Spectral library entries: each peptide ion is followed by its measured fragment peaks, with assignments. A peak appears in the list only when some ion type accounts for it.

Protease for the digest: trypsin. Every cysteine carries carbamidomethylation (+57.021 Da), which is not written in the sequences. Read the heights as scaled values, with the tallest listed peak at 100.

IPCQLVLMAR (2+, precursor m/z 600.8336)
101.071 ... 2 [immonium Q]
133.043 ... 9 [immonium C(cam)]
158.092 ... 4 [y1-NH3]
175.119 ... 14 [y1]
183.149 ... 12 [a2]
211.144 ... 10 [b2]
213.159 ... 1 [int LV]
229.129 ... 4 [y2-NH3]
230.095 ... 32 [int PC-CO]
242.150 ... 2 [int QL]
246.155 ... 10 [y2]
258.090 ... 43 [int PC]
289.096 ... 15 [int CQ]
341.216 ... 1 [int QLV]
353.162 ... 1 [b3-H2O]
360.169 ... 5 [y3-NH3]
371.174 ... 7 [b3]
377.196 ... 18 [y3]
386.148 ... 30 [int PCQ]
402.179 ... 9 [int CQL]
471.238 ... 7 [a4]
473.253 ... 4 [y4-NH3]
487.252 ... 5 [y8-NH3^2+]
490.279 ... 43 [y4]
495.764 ... 6 [y8^2+]
499.232 ... 20 [b4]
501.248 ... 4 [int CQLV]
535.776 ... 9 [y9-NH3^2+]
544.290 ... 78 [y9^2+]
584.318 ... 2 [a5]
589.347 ... 57 [y5]
598.301 ... 9 [int PCQLV]
612.316 ... 1 [b5]
683.390 ... 1 [a6]
702.431 ... 66 [y6]
711.384 ... 5 [b6]
813.464 ... 15 [y7-NH3]
830.489 ... 87 [y7]
973.491 ... 8 [y8-NH3]
990.519 ... 100 [y8]
1087.573 ... 26 [y9]
Match probability: 0.99

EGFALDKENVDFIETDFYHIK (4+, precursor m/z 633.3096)
102.055 ... 7 [a1]
110.071 ... 7 [immonium H]
120.081 ... 100 [immonium F]
129.102 ... 7 [y1-H2O]
130.086 ... 4 [y1-NH3]
147.113 ... 6 [y1]
157.133 ... 5 [int AL-CO]
169.060 ... 8 [b2-H2O]
185.128 ... 3 [int AL]
187.071 ... 8 [b2]
191.117 ... 3 [int FA-CO]
215.139 ... 5 [int IE-CO]
219.112 ... 3 [int FA]
233.164 ... 12 [int FI-CO]
235.107 ... 15 [int DF-CO]
243.134 ... 5 [int IE]
251.149 ... 6 [int HI]
260.196 ... 7 [y2]
261.159 ... 4 [int FI]
263.102 ... 13 [int DF]
301.129 ... 3 [int YH]
316.128 ... 28 [b3-H2O]
334.138 ... 4 [b3]
376.185 ... 3 [int DFI]
387.165 ... 24 [b4-H2O]
397.254 ... 15 [y3]
448.196 ... 5 [int FYH]
462.233 ... 4 [y7^2+]
487.214 ... 4 [int DKEN]
500.249 ... 5 [b5-H2O]
517.750 ... 9 [y8-H2O^2+]
560.318 ... 13 [y4]
563.223 ... 5 [int DFYH]
707.386 ... 16 [y5]
822.412 ... 17 [y6]
872.411 ... 5 [b8-H2O]
885.427 ... 8 [y14^2+]
923.459 ... 31 [y7]
986.456 ... 12 [b9-H2O]
1034.493 ... 13 [y8-H2O]
1052.502 ... 36 [y8]
1165.586 ... 8 [y9]
1200.551 ... 3 [b11-H2O]
1218.561 ... 3 [b11]
Match probability: 0.99

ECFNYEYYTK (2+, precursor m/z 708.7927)
102.055 ... 9 [a1]
120.081 ... 100 [immonium F]
129.102 ... 29 [y1-H2O]
130.086 ... 20 [y1-NH3]
133.043 ... 8 [immonium C(cam)]
136.075 ... 31 [immonium Y]
147.113 ... 37 [y1]
230.150 ... 13 [y2-H2O]
234.123 ... 7 [int FN-CO]
248.160 ... 55 [y2]
262.086 ... 13 [a2]
262.118 ... 30 [int FN]
265.118 ... 10 [int YT]
272.069 ... 97 [b2-H2O]
278.112 ... 13 [int NY]
290.080 ... 38 [b2]
293.112 ... 19 [int YE]
299.139 ... 7 [int YY-CO]
327.133 ... 8 [int YY]
407.155 ... 14 [int NYE]
411.223 ... 56 [y3]
419.137 ... 16 [b3-H2O]
425.181 ... 7 [int FNY]
428.181 ... 6 [int YYT]
456.176 ... 18 [int YEY]
533.180 ... 8 [b4-H2O]
554.227 ... 9 [int FNYE]
570.217 ... 10 [int NYEY]
574.286 ... 60 [y4]
685.317 ... 15 [y5-H2O]
696.243 ... 20 [b5-H2O]
703.328 ... 45 [y5]
866.391 ... 55 [y6]
963.407 ... 20 [y7-NH3]
980.434 ... 51 [y7]
1110.477 ... 11 [y8-NH3]
1127.500 ... 54 [y8]
Match probability: 0.99

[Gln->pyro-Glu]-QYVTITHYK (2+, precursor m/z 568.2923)
101.071 ... 8 [immonium Q]
110.071 ... 30 [immonium H]
129.102 ... 39 [y1-H2O]
130.086 ... 18 [y1-NH3]
136.076 ... 49 [immonium Y]
147.113 ... 31 [y1]
173.128 ... 15 [int VT-CO]
183.113 ... 13 [int VT-H2O]
187.144 ... 36 [int TI-CO]
197.128 ... 9 [int TI-H2O]
201.123 ... 23 [int VT]
215.139 ... 26 [int TI]
239.114 ... 25 [int TH]
247.107 ... 32 [a2]
273.134 ... 6 [int HY-CO]
275.102 ... 7 [b2]
301.130 ... 10 [int HY]
310.175 ... 32 [y2]
346.175 ... 12 [a3]
352.197 ... 11 [int ITH]
374.170 ... 18 [b3]
381.710 ... 12 [y6^2+]
402.176 ... 18 [int THY]
431.244 ... 6 [y7^2+]
447.234 ... 29 [y3]
453.245 ... 13 [int TITH]
457.207 ... 31 [b4-H2O]
475.218 ... 32 [b4]
548.281 ... 77 [y4]
559.285 ... 7 [precursor-H2O^2+]
661.366 ... 47 [y5]
744.400 ... 8 [y6-H2O]
762.413 ... 100 [y6]
861.485 ... 10 [y7]
Match probability: 0.99